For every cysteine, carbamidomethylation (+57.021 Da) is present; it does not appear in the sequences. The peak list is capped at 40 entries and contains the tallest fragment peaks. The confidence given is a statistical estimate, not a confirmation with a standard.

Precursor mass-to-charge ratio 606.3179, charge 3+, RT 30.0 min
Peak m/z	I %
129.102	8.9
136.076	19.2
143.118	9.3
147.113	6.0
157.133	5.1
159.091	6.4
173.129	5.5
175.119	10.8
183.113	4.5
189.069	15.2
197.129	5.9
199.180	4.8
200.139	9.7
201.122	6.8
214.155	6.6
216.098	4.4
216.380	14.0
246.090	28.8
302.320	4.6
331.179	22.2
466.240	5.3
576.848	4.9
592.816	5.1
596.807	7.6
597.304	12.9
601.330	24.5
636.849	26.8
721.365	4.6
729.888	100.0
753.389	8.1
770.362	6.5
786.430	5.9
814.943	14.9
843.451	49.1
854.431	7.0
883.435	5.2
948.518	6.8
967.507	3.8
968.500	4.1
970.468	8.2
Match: MGGIWAPRPTNGPHGLR
Match confidence: 99%
Elemental formula: C80H125N27O20S
Theoretical neutral mass: 1815.9315 Da
Intensity explained: 58%
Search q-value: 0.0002
From protein: 40S ribosomal protein S4 (QR46_0942, A0A132NYA8)
Residues: 23-39
Observed mass: 1815.932 Da
Fragment annotation: 175.12 (y1) | 601.33 (y11^2) | 636.85 (y12^2) | 729.89 (y13^2) | 786.43 (y14^2) | 814.94 (y15^2) | 843.45 (y16^2) | 189.07 (b2) | 246.09 (b3) | 466.24 (y9-NH3^2) | 592.82 (y11-NH3^2) | 216.10 (int TN) | 159.09 (immonium W)

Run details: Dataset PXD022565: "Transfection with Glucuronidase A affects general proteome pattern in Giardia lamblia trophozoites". Species: Giardia duodenalis assemblage B. Recorded for this sample: strain: WBC6; material: trophozoites; genotype: wild type (untransfected); medium: modified TYI-S-33. The protein sample was treated with trypsin for digestion. Spectra were recorded on Q Exactive HF using HCD fragmentation.